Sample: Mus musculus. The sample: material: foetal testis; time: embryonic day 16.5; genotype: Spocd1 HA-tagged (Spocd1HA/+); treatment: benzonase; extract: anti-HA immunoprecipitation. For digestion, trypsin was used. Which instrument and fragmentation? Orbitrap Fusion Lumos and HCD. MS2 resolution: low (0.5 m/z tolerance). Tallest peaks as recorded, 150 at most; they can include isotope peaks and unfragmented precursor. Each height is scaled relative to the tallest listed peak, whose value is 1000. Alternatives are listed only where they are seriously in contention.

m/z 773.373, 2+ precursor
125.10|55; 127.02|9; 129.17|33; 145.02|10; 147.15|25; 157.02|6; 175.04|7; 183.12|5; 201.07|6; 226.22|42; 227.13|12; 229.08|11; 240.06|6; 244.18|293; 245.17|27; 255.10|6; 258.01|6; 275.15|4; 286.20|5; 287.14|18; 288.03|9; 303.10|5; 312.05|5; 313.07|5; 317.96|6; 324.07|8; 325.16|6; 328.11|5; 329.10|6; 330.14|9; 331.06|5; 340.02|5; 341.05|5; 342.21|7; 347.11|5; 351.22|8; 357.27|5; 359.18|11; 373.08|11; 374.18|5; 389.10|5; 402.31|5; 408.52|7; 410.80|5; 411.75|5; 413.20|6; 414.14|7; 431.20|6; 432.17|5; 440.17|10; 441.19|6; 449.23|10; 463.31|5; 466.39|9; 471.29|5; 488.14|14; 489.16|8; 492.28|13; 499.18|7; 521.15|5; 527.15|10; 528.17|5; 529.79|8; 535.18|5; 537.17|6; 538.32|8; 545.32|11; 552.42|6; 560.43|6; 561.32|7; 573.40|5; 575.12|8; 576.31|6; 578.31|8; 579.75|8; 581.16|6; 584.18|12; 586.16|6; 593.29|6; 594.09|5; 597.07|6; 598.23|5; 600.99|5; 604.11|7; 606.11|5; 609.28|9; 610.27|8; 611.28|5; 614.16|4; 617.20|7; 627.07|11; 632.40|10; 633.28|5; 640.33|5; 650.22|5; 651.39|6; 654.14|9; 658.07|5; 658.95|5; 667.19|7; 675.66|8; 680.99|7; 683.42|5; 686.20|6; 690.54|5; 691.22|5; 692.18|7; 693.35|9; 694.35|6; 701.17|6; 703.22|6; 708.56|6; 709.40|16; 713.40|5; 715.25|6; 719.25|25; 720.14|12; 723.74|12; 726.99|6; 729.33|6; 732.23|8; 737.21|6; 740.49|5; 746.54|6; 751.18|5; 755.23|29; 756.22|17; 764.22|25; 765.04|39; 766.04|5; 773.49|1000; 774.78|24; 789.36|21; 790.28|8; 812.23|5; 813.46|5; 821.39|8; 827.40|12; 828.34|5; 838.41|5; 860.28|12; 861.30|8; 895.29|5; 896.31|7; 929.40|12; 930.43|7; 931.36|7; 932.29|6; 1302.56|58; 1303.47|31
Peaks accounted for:
  244.18 y2
  719.25 b7
  147.15 y1
  764.22 precursor-H2O(2+)
  488.14 y4
  827.40 y7
  720.14 b7 isotope
  929.40 b9
  373.08 b3
  545.32 b5
  359.18 y3
  632.40 b6
  527.15 b5-H2O
  930.43 b9 isotope
  342.21 y3-NH3
  617.20 y5
  633.28 b6 isotope
  828.34 y7 isotope
Sequences that fit:
* RSEATSSPLEEDPK, probability 99%
Matched intensity: 19% | Source protein: SPOC domain-containing protein 1 (Spocd1, B1ASB6) | Position in protein: 862-875 | Observed mass: 1544.731 Da | Order not fixed by the main ion series: R1-E3, A4-T5, P8-L9